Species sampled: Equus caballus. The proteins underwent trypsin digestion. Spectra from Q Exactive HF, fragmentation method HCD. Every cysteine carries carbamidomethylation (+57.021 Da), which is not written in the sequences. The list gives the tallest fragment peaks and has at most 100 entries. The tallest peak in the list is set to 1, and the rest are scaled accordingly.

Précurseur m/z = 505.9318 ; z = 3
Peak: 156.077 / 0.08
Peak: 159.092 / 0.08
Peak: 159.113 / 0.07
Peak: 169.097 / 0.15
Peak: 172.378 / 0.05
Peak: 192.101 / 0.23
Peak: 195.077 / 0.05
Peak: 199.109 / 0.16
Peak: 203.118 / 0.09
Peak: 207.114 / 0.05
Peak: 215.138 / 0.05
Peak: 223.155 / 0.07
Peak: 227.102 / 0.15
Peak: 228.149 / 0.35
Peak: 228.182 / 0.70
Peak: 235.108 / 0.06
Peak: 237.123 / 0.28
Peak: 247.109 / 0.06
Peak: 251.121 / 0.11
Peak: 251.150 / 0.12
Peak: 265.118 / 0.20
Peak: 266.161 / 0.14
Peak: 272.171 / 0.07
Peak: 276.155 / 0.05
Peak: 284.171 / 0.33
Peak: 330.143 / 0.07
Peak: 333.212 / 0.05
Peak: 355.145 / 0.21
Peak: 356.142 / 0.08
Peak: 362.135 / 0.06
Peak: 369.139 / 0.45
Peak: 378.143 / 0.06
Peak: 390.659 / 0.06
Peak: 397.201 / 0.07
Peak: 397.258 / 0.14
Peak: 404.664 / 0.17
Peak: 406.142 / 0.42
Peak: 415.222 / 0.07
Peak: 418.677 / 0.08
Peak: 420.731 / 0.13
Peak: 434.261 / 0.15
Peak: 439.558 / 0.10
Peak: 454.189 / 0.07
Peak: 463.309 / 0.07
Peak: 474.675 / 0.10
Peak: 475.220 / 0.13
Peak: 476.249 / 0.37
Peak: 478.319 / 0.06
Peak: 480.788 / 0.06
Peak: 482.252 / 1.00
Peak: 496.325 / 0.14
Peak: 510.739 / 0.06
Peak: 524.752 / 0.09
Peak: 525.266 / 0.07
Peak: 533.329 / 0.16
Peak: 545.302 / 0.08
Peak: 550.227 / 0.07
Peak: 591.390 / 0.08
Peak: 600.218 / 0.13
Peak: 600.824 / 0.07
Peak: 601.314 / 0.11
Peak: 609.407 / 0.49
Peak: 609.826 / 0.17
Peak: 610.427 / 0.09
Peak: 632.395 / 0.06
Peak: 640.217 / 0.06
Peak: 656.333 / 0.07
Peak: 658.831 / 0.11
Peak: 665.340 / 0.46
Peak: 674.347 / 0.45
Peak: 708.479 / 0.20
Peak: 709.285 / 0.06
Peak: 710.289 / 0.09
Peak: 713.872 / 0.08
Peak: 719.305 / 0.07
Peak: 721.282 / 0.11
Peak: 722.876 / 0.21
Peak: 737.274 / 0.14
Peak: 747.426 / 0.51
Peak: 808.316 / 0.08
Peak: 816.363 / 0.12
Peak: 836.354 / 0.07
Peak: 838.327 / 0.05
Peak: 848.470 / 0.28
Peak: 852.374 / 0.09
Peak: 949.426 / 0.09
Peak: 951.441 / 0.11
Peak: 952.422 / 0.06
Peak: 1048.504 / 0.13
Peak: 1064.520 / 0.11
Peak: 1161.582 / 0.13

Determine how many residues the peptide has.
It contains 13 residues.

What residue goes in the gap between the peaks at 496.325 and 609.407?
The spacing comes out at 113.082. That corresponds to leucine or isoleucine (L/I), residue mass 113.084.

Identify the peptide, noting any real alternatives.
1. APEEEDHVLVLHK [secure, 99%]

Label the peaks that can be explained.
169.097 b2, 266.161 y2-H2O, 284.171 y2, 397.258 y3, 404.664 b7²⁺, 454.189 b8²⁺, 480.788 y8²⁺, 482.252 y12³⁺, 496.325 y4, 510.739 b9²⁺, 545.302 y9²⁺, 600.218 int PEEED, 600.824 y10-H2O²⁺, 601.314 y10-NH3²⁺, 609.407 y5, 609.826 y10²⁺, 665.340 y11-H2O²⁺, 674.347 y11²⁺, 708.479 y6, 713.872 y12-H2O²⁺, 722.876 y12²⁺, 737.274 int PEEEDH, 808.316 b7